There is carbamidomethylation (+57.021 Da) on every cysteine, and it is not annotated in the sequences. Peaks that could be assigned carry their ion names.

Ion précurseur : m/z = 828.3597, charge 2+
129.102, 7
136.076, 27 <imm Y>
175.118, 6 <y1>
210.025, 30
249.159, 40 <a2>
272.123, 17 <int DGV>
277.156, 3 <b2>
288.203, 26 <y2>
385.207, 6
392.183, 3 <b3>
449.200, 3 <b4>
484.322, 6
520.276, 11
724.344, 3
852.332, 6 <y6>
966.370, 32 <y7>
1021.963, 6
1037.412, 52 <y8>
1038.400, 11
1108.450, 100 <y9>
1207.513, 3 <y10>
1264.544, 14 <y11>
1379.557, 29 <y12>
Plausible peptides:
1. LYDGVAANCECDLR | 0.85
2. LYDGVAANCECDIR | 0.15
Mass alone cannot separate the I and L versions.
Chemical formula: C67H106N20O25S2
Theoretical neutral mass: 1654.7079 Da
Mass error: -1.9 ppm
Bonds covered: 9 of 13
Species: Pseudomonas putida
Residues the ladder does not order: L1-Y2, C9-D12

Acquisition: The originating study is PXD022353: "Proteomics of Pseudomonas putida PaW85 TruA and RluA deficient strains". The sample material stems from Pseudomonas putida KT2440. Proteins were proteolysed with trypsin. The data come from LTQ Orbitrap XL.